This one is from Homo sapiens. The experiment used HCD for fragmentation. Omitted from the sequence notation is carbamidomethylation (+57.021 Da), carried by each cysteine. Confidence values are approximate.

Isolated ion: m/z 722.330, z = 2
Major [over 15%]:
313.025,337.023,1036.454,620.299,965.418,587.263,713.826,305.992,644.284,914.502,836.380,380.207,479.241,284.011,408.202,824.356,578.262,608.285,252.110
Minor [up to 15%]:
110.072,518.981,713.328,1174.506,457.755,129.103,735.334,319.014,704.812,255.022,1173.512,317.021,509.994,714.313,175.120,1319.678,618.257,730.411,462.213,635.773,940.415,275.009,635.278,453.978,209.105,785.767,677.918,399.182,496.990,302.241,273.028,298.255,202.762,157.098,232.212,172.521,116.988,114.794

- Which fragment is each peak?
  y1 (175.120); y4 (620.299); y5 (735.334); y6 (836.380); y7 (965.418); y8 (1036.454); y9 (1173.512); y9++ (587.263); y10++ (644.284); b2 (157.098); b4 (408.202); b5 (479.241); b6 (608.285); b8 (824.356); b11++ (635.278); y9-H2O++ (578.262); y10-NH3++ (635.773); b5-NH3 (462.213); a2 (129.103); a4 (380.207); parent-H2O++ (713.328); parent-NH3++ (713.826); HA internal (209.105); NH internal (252.110); immonium H (110.072); y9 isotope (1174.506)

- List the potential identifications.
  GVNHAETDWQMR
Confidence: 99%

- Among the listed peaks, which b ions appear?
  b2, b4, b5, b6, b8 and b11.

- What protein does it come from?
  Glutamyl aminopeptidase (ENPEP, Q07075), residues 426 to 437.

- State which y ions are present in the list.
  y1, y4, y5, y6, y7, y8, y9 and y10.